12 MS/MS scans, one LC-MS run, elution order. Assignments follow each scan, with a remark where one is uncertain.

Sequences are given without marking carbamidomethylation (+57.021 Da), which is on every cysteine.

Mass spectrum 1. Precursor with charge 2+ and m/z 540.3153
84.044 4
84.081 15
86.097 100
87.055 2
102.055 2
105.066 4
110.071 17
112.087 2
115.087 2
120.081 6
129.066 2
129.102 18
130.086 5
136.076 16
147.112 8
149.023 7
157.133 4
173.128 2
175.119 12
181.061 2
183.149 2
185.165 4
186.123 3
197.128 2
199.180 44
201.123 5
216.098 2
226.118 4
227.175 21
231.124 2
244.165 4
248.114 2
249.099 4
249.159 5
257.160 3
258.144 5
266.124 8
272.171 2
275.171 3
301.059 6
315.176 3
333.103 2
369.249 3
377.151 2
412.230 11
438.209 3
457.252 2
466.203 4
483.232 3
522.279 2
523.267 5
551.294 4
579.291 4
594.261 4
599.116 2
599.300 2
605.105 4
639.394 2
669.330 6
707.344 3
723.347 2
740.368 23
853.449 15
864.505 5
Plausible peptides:
#1 LLIAEQHQK, 99%
PTMs: none; Chemical formula: C48H82N14O14; Monoisotopic mass: 1078.6135 Da; Precursor mass error: +2.4 ppm; Intensity explained: 67%; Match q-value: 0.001; Organism: Schistosoma mansoni
Assignments:
147.112: y1
275.171: y2
412.230: y3
669.330: y5
740.368: y6
853.449: y7
227.175: b2
129.102: y1-H2O
130.086: y1-NH3
257.160: y2-H2O
258.144: y2-NH3
522.279: y4-H2O
723.347: y6-NH3
199.180: a2
266.124: QH internal
466.203: AEQH internal
84.044: imm(E-H2O)
84.081: imm(K-NH3)
86.097: imm(L/I)
102.055: imm(E)
110.071: imm(H)

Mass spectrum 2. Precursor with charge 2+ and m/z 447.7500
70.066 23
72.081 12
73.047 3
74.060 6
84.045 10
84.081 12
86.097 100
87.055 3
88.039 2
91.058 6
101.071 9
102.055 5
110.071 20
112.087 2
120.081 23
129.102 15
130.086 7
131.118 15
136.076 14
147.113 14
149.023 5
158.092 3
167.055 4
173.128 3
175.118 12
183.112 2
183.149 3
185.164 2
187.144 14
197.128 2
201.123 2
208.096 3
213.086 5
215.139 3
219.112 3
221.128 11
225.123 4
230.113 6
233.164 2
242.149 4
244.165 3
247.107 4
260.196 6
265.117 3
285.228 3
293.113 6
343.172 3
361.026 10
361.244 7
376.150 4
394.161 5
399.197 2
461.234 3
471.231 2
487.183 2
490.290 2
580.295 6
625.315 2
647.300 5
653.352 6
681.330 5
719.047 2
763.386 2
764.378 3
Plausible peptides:
#1 LQYETLK, 99%
PTMs: none; Chemical formula: C41H67N9O13; Monoisotopic mass: 893.4858 Da; Precursor mass error: -0.4 ppm; Intensity explained: 48%; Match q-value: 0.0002; Organism: Schistosoma mansoni
Assignments:
147.113: y1
260.196: y2
361.244: y3
490.290: y4
653.352: y5
242.149: b2
129.102: y1-H2O
130.086: y1-NH3
764.378: y6-NH3
225.123: b2-NH3
376.150: YET-H2O internal
394.161: YET internal
74.060: imm(T)
84.045: imm(E-H2O)
84.081: imm(K-NH3)
86.097: imm(L/I)
101.071: imm(Q)
102.055: imm(E)
136.076: imm(Y)

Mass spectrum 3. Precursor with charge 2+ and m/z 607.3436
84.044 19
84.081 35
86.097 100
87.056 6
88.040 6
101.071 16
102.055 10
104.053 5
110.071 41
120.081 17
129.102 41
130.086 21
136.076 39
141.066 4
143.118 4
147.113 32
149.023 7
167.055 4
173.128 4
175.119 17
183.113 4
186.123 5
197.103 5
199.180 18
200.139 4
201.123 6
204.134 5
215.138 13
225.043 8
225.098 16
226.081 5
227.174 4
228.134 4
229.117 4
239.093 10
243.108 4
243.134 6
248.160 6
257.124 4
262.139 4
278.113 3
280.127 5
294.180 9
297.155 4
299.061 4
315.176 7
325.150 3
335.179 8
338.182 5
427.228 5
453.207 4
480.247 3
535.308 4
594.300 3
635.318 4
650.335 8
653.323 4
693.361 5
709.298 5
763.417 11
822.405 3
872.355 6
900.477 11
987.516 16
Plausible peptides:
#1 LISHLDSLSTK, 99%
PTMs: none; Chemical formula: C53H92N14O18; Monoisotopic mass: 1212.6714 Da; Precursor mass error: +1.0 ppm; Intensity explained: 52%; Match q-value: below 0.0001
Assignments:
147.113: y1
248.160: y2
535.308: y5
650.335: y6
763.417: y7
900.477: y8
987.516: y9
227.174: b2
129.102: y1-H2O
130.086: y1-NH3
199.180: a2
338.182: ISH internal
453.207: SHLD internal
84.081: imm(K-NH3)
86.097: imm(L/I)
88.040: imm(D)
110.071: imm(H)

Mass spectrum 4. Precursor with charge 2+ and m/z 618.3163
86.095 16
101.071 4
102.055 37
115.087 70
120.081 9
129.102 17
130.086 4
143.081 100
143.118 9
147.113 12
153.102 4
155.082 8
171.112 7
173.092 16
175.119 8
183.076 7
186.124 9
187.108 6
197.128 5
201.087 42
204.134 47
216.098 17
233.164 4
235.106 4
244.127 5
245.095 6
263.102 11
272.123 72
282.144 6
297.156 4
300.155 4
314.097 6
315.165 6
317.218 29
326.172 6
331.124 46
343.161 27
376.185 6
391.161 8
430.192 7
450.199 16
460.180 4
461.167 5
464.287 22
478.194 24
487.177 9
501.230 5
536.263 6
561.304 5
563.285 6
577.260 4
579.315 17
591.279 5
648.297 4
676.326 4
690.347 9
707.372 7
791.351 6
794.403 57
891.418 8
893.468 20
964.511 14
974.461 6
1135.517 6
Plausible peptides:
#1 AAEAVSQDFIGK, 99%
PTMs: none; Chemical formula: C54H86N14O19; Monoisotopic mass: 1234.6194 Da; Precursor mass error: -1.1 ppm; Intensity explained: 85%; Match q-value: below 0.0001; Organism: Schistosoma mansoni
Assignments:
147.113: y1
204.134: y2
317.218: y3
464.287: y4
579.315: y5
707.372: y6
794.403: y7
893.468: y8
964.511: y9
143.081: b2
272.123: b3
343.161: b4
129.102: y1-H2O
130.086: y1-NH3
186.124: y2-H2O
187.108: y2-NH3
561.304: y5-H2O
690.347: y6-NH3
115.087: a2
244.127: a3
315.165: a4
143.118: AV-CO internal
171.112: AV internal
173.092: AE-CO internal
183.076: AE-H2O internal
201.087: AE internal
216.098: SQ internal
235.106: DF-CO internal
263.102: DF internal
282.144: EAV-H2O internal
300.155: EAV internal
331.124: SQD internal
376.185: DFI internal
391.161: QDF internal
430.192: VSQD internal
478.194: SQDF internal
86.095: imm(L/I)
101.071: imm(Q)
102.055: imm(E)
120.081: imm(F)

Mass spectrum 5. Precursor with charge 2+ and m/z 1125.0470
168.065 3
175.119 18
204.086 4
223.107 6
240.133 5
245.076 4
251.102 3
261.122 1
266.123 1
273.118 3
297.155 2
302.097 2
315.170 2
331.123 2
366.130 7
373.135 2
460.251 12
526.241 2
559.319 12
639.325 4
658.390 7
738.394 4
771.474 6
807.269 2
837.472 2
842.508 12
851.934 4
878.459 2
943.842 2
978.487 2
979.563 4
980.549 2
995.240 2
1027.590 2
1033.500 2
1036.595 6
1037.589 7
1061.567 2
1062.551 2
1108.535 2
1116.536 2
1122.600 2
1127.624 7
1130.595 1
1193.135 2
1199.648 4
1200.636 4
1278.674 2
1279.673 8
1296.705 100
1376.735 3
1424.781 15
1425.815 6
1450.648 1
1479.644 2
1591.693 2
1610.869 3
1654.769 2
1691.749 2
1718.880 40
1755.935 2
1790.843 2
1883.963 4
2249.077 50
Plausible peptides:
#1 SYDEGSGEKPYGHALVVGIDR, 99%
PTMs: none; Chemical formula: C98H149N27O34; Monoisotopic mass: 2248.0760 Da; Precursor mass error: +1.5 ppm; Intensity explained: 70%; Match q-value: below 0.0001; Organism: Schistosoma mansoni
Assignments:
175.119: y1
460.251: y4
559.319: y5
658.390: y6
771.474: y7
842.508: y8
979.563: y9
1036.595: y10
1199.648: y11
1296.705: y12
1424.781: y13
1610.869: y15
1883.963: y18
251.102: b2
366.130: b3
1591.693: b15
273.118: y2-NH3
1278.674: y12-H2O
1279.673: y12-NH3
807.269: b8-H2O
223.107: a2
1116.536: precursor-NH3++
2249.077: precursor
245.076: DE internal
261.122: PY internal
266.123: GHA internal
302.097: DEG internal
331.123: EGSG internal
526.241: PYGHA internal
639.325: PYGHAL internal

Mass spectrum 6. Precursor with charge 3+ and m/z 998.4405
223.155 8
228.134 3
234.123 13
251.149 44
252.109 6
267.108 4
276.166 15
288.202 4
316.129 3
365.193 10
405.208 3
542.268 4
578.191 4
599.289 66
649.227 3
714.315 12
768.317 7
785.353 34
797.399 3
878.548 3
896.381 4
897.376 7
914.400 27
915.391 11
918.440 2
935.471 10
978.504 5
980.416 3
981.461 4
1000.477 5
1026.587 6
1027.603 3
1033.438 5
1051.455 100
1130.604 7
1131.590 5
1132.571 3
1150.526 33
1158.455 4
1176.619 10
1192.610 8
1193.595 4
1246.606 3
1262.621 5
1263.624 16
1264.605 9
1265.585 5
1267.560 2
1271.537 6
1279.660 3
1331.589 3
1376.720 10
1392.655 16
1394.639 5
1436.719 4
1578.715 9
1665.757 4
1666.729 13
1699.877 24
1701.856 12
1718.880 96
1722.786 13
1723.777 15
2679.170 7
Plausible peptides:
#1 IHNSSNDEM[+15.9949]NLGSWELVHEADGHETR, 99%
PTMs: oxidation on M9; Chemical formula: C123H185N39O47S; Monoisotopic mass: 2992.3006 Da; Precursor mass error: -0.3 ppm; Intensity explained: 61%; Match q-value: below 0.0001; Organism: Schistosoma mansoni
Assignments:
276.166: y2
405.208: y3
542.268: y4
599.289: y5
714.315: y6
785.353: y7
914.400: y8
1051.455: y9
1150.526: y10
1263.624: y11
1392.655: y12
1578.715: y13
1665.757: y14
1722.786: y15
918.440: y16++
251.149: b2
365.193: b3
768.317: b7
897.376: b8
1158.455: b10
1271.537: b11
896.381: y8-H2O
1033.438: y9-H2O
2679.170: y24-CH4SO
223.155: a2
228.134: NL internal
252.109: HN internal
267.108: HE internal
316.129: WE internal
1723.777: y15 13C

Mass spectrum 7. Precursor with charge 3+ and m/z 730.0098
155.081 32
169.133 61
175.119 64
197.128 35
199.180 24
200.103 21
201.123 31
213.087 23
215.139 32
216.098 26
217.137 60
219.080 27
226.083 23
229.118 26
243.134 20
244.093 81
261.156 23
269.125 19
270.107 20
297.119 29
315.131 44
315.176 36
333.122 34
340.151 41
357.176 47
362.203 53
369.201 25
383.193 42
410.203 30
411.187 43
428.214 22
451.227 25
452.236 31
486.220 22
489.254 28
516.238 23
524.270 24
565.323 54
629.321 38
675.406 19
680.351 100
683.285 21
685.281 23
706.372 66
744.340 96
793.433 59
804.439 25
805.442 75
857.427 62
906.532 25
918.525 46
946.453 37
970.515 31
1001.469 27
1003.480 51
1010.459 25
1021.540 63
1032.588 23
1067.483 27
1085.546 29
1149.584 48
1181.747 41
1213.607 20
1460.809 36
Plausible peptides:
#1 NAM[+15.9949]AGLGTNEQDLIDIM[+15.9949]GHR, 99%
PTMs: oxidation on M3 and oxidation on M17; Chemical formula: C88H146N28O33S2; Monoisotopic mass: 2187.0049 Da; Precursor mass error: +1.2 ppm; Intensity explained: 31%; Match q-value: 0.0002; Organism: Schistosoma mansoni
Assignments:
175.119: y1
369.201: y3
516.238: y4
629.321: y5
744.340: y6
857.427: y7
970.515: y8
1085.546: y9
1213.607: y10
333.122: b3
452.236: y4-CH4SO
565.323: y5-CH4SO
680.351: y6-CH4SO
793.433: y7-CH4SO
1021.540: y9-CH4SO
269.125: b3-CH4SO

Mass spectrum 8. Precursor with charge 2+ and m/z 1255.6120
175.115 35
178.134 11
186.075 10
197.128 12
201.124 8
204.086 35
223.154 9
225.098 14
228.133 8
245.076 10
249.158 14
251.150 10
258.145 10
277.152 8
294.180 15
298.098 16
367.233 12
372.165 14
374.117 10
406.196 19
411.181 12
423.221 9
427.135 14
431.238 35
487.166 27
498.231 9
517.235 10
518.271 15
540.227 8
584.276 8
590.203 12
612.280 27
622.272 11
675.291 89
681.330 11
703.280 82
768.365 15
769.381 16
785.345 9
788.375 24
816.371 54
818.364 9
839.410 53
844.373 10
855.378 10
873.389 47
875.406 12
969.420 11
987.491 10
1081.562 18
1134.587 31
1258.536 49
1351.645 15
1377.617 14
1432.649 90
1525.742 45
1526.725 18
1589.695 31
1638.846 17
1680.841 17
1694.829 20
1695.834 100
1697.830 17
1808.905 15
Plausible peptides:
#1 IYECHIGISSSEPVVASYSHFK, 90%
PTMs: only the fixed ones; Chemical formula: C113H168N28O35S; Monoisotopic mass: 2509.1948 Da; Precursor mass error: +5.8 ppm; Intensity explained: 39%; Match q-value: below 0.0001
Assignments:
294.180: y2
431.238: y3
518.271: y4
681.330: y5
768.365: y6
1134.587: y10
1694.829: y16
277.152: b2
406.196: b3
703.280: b5
816.371: b6
873.389: b7
855.378: b7-H2O
249.158: a2
675.291: a5
788.375: a6
258.145: GIS internal
367.233: PVVA internal
372.165: SHF internal
411.181: CHI internal
427.135: ECH internal
590.203: YECH internal

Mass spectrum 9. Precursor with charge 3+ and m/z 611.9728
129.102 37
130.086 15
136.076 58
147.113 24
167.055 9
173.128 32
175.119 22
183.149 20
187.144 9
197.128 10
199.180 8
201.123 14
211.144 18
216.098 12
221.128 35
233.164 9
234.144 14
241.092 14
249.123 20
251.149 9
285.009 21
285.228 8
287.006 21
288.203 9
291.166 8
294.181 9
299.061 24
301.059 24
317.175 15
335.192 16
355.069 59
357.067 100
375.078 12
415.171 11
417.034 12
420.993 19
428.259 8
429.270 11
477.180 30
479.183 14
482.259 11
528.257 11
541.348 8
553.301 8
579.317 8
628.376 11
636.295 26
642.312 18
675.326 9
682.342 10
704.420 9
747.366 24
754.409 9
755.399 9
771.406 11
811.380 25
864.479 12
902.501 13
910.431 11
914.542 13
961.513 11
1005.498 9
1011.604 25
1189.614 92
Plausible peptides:
#1 KNFELDYLEEAFTSK, 90%
PTMs: none; Chemical formula: C84H124N18O28; Monoisotopic mass: 1832.8832 Da; Precursor mass error: +7.3 ppm; Intensity explained: 22%; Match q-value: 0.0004; Organism: Schistosoma mansoni
Assignments:
147.113: y1
234.144: y2
335.192: y3
482.259: y4
553.301: y5
682.342: y6
811.380: y7
747.366: b6
910.431: b7
129.102: y1-H2O
130.086: y1-NH3
1005.498: b8-H2O
136.076: imm(Y)

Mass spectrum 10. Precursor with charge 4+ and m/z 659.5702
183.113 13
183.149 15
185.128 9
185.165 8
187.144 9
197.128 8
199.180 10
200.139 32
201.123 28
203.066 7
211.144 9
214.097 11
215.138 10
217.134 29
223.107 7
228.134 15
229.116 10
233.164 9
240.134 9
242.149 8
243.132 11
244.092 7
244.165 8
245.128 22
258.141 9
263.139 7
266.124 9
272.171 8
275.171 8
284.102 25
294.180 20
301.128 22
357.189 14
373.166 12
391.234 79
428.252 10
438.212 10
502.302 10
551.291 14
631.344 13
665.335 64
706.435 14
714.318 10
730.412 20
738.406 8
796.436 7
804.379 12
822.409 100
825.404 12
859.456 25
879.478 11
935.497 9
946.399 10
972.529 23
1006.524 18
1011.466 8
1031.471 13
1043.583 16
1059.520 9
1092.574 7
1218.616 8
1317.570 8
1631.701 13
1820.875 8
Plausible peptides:
#1 SLWNISDSYSQHLNDHSFIPFK, 60%
Assignments:
294.180: y2
391.234: y3
738.406: y6
1011.466: y17++
201.123: b2
1059.520: y18-NH3++
183.113: b2-H2O

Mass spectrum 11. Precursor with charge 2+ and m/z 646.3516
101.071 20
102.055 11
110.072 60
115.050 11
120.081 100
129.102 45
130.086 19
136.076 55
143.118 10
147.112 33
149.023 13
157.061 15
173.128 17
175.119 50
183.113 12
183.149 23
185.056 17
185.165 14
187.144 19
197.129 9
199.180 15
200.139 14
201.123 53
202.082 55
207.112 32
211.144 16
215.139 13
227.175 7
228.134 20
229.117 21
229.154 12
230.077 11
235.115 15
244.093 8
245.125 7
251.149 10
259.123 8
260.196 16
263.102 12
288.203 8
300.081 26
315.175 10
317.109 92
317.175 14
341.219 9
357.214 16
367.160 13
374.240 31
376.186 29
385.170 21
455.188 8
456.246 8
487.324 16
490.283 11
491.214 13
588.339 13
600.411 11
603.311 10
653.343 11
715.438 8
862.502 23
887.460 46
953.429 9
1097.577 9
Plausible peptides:
#1 SNDIFDIINLK, 90%
PTMs: none; Chemical formula: C58H94N14O19; Monoisotopic mass: 1290.6820 Da; Precursor mass error: +5.2 ppm; Intensity explained: 41%; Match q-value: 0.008
Assignments:
147.112: y1
260.196: y2
374.240: y3
487.324: y4
600.411: y5
715.438: y6
862.502: y7
202.082: b2
317.109: b3
129.102: y1-H2O
130.086: y1-NH3
357.214: y3-NH3
185.056: b2-NH3
300.081: b3-NH3
341.219: IIN internal
376.186: DIF internal
456.246: DIIN internal
491.214: DIFD internal
120.081: imm(F)

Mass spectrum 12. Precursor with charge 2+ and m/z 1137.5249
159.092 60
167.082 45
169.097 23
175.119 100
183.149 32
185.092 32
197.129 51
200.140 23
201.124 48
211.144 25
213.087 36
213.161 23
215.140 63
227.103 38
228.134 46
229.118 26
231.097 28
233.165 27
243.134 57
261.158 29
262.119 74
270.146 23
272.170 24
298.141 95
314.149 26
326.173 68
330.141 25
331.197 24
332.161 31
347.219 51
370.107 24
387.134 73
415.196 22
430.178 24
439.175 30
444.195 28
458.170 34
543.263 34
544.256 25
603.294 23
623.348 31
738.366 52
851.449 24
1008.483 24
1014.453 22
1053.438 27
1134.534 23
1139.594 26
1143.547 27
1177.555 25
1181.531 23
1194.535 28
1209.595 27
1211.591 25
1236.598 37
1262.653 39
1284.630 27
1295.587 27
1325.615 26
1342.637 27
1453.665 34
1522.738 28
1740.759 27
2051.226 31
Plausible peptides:
#1 EAFNVFDQNGDSVIDFSEIK, 60%
Assignments:
623.348: y5
738.366: y6
851.449: y7
1209.595: y11
330.141: b3-H2O
444.195: b4-H2O
543.263: b5-H2O

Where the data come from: Sample: Schistosoma mansoni. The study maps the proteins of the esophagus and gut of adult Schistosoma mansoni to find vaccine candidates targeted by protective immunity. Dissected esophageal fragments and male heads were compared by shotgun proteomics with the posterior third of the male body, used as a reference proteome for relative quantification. The sample: material: male head; time: adult, 45 days after mouse infection; sex: male. The protein sample was treated with trypsin for digestion.